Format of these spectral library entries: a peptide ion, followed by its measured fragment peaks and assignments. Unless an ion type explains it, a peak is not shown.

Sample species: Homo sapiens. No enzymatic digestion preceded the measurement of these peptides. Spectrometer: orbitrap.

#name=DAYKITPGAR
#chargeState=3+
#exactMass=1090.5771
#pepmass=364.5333
84.082 (313) <immonium K-NH3>
86.097 (82) <immonium L/I>
88.040 (21) <a1>
112.087 (15) <immonium R-NH3>
136.076 (170) <immonium Y>
155.081 (19) <int PG>
158.092 (20) <y1-NH3>
159.076 (267) <a2>
175.119 (101) <y1>
187.072 (99) <b2>
214.191 (56) <int KI-CO>
226.119 (18) <int PGA>
242.187 (17) <int KI>
251.142 (30) <y5^2+>
286.150 (14) <y3-NH3>
303.177 (143) <y3>
343.235 (15) <int KIT>
350.133 (28) <b3>
362.726 (21) <y7-H2O^2+>
383.203 (65) <y4-NH3>
400.231 (999) <y4>
405.250 (38) <int YKI>
483.268 (20) <y5-H2O>
501.277 (145) <y5>
506.297 (19) <int YKIT>
563.316 (184) <a5>
591.310 (24) <b5>
596.351 (22) <y6-H2O>
614.362 (24) <y6>
724.448 (11) <y7-H2O>
742.453 (19) <y7>
887.511 (37) <y8-H2O>
905.518 (20) <y8>
Match probability: 99%

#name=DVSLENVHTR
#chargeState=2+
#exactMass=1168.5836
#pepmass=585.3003
60.046 (21) <immonium S>
72.081 (216) <immonium V>
74.061 (65) <immonium T>
84.045 (34) <immonium E-H2O>
86.097 (248) <immonium L/I>
88.040 (29) <a1>
102.055 (54) <immonium E>
110.072 (89) <immonium H>
112.087 (41) <immonium R-NH3>
173.129 (246) <int SL-CO>
175.119 (187) <y1>
183.113 (28) <int SL-H2O>
187.108 (999) <a2>
201.123 (205) <int SL>
215.103 (292) <b2>
215.139 (25) <int LE-CO>
243.134 (14) <int LE>
244.093 (18) <int EN>
276.167 (108) <y2>
284.124 (160) <b3-H2O>
302.135 (139) <b3>
330.167 (21) <int SLE>
395.215 (14) <y3-H2O>
397.206 (24) <b4-H2O>
413.225 (231) <y3>
469.247 (26) <y8-H2O^2+>
478.248 (47) <y8^2+>
512.294 (78) <y4>
609.311 (23) <y5-NH3>
737.367 (69) <y6-H2O>
755.375 (103) <y6>
868.464 (83) <y7>
Match probability: 99%

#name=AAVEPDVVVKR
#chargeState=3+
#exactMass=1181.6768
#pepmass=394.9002
102.055 (24) <immonium E>
115.087 (265) <a2>
143.082 (168) <b2>
143.118 (78) <int AV-CO>
171.113 (53) <int AV>
175.119 (75) <y1>
185.092 (36) <int PD-CO>
201.123 (151) <int VE-CO>
213.087 (116) <int PD>
229.119 (87) <int VE>
242.149 (29) <b3>
303.214 (55) <y2>
312.156 (52) <int PDV>
358.225 (24) <y6^2+>
397.748 (15) <y7-H2O^2+>
402.283 (144) <y3>
411.226 (21) <int PDVV>
471.275 (16) <y8^2+>
501.350 (204) <y4>
600.420 (236) <y5>
715.446 (206) <y6>
812.500 (999) <y7>
923.531 (381) <y8-H2O>
Match probability: 99%

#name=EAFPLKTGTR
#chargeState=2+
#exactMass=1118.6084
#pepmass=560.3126
84.044 (54) <immonium E-H2O>
84.082 (78) <immonium K-NH3>
86.097 (504) <immonium L/I>
102.055 (24) <a1>
112.087 (23) <immonium R-NH3>
120.081 (269) <immonium F>
158.093 (34) <y1-NH3>
173.093 (55) <a2>
175.120 (214) <y1>
183.077 (37) <b2-H2O>
201.085 (120) <b2>
434.236 (84) <y4>
675.414 (58) <y6>
772.467 (999) <y7>
919.538 (173) <y8>
Match probability: 98%

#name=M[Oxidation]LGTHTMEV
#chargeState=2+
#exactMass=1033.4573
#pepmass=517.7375
72.082 (999) <immonium V>
74.061 (446) <immonium T>
84.045 (121) <immonium E-H2O>
86.097 (624) <immonium L/I>
102.055 (255) <immonium E>
104.053 (199) <immonium M>
110.072 (168) <immonium H>
118.087 (521) <y1>
197.129 (93) <b2-CH4SO>
229.119 (701) <y2-H2O>
233.133 (891) <a2>
261.127 (135) <b2>
296.134 (85) <int GTH>
320.151 (70) <b6-H2O^2+>
397.183 (128) <int GTHT>
593.305 (375) <b6-CH4SO>
616.279 (77) <y5>
657.305 (193) <b6>
756.330 (95) <y7-H2O>
770.341 (93) <b7-H2O>
774.338 (169) <y7>
853.393 (566) <b8-CH4SO>
917.376 (114) <b8>
Match probability: 98%